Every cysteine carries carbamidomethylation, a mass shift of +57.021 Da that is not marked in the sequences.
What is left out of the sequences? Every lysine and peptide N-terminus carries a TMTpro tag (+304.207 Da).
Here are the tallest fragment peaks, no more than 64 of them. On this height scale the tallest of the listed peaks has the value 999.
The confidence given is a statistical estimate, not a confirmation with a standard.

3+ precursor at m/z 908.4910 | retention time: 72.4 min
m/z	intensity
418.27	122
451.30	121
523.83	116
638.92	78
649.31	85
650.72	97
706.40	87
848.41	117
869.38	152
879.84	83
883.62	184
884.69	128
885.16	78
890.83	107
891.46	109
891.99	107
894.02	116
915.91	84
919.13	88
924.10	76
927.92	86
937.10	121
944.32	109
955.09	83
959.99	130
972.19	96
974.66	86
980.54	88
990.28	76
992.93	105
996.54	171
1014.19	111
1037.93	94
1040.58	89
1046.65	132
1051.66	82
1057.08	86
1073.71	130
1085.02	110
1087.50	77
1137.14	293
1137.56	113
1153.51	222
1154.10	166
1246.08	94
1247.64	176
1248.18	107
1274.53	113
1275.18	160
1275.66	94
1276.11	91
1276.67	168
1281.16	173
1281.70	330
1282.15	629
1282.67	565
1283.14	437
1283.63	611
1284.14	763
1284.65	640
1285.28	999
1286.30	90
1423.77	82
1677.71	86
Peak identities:
451.30,y1
883.62,y2
1046.65,y3
523.83,y3(2+)
1276.67,y5
638.92,y5(2+)
1423.77,y6
927.92,y10(2+)
1037.93,y12(2+)
1073.71,y13(2+)
1153.51,y14(2+)
418.27,b1
649.31,b3
706.40,b4
869.38,b5
650.72,b9(2+)
1677.71,b12
1137.14,b14(2+)
919.13,y10-H2O(2+)
Rank 1: LCAGYSENTFTEYKK (confidence 99%)
Mods: only the fixed ones
Backbone bonds with an ion: 10 of 14
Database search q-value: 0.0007
Source protein: Vitamin D-binding protein (GC, F6WR51)
Location: 422-436
Protein's organism: Macaca mulatta
Residues the ladder does not order: S6-T9, T11-E12

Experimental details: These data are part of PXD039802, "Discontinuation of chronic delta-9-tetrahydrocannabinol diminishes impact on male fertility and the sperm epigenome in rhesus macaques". The specimen is from Macaca mulatta. Sample details: run type: fraction series; material: seminal fluid; mixed conditions: pre-THC, moderate THC, heavy THC and post-discontinuation samples plus pooled reference. The protein sample was treated with trypsin for digestion. Instrument used: Orbitrap Fusion. Fragments were measured at unit resolution, so match them within 0.5 m/z.